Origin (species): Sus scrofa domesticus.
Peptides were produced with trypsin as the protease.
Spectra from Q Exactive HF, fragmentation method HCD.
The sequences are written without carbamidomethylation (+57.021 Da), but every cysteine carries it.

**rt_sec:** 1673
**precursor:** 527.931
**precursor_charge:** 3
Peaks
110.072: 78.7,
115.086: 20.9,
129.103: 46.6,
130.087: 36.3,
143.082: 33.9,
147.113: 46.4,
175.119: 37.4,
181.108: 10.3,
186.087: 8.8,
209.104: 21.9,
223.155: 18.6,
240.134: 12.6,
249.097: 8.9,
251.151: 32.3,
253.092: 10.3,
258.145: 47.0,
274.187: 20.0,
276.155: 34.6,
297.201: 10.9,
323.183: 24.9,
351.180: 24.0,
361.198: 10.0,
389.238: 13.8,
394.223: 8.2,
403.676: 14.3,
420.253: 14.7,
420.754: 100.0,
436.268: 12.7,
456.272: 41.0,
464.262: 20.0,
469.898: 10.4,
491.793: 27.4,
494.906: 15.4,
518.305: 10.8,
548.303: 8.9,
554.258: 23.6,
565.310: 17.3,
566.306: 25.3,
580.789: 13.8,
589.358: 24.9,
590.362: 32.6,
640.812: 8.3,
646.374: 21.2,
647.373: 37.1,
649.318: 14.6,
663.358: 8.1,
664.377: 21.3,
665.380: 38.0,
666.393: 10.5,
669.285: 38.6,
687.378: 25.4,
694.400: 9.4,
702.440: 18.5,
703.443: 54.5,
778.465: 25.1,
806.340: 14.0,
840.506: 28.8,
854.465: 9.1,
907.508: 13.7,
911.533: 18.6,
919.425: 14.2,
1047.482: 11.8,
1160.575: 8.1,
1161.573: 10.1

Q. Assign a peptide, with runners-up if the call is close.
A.
1. VGQHLQLHDTYDR - very strong, 99%

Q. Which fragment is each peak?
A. imm H at 110.072, a2 at 129.103, y1 at 175.119, y6(2+) at 403.676, y12(3+) at 494.906, y4 at 554.258, y9(2+) at 580.789, y10-NH3(2+) at 640.812, y10(2+) at 649.318, b6 at 663.358, y5 at 669.285, y6 at 806.340, y7 at 919.425, y8 at 1047.482, y9 at 1160.575, y9 iso1 at 1161.573
Likely co-fragmented peptide: AAAHLTVIEK/2 at m/z 526.81, with b2 at 143.082, y1 at 147.113, y2 at 276.155, b4 at 351.180, y3 at 389.238, b5 at 464.262, b6 at 565.310, y5 at 589.358, b7 at 664.377, y6 at 702.440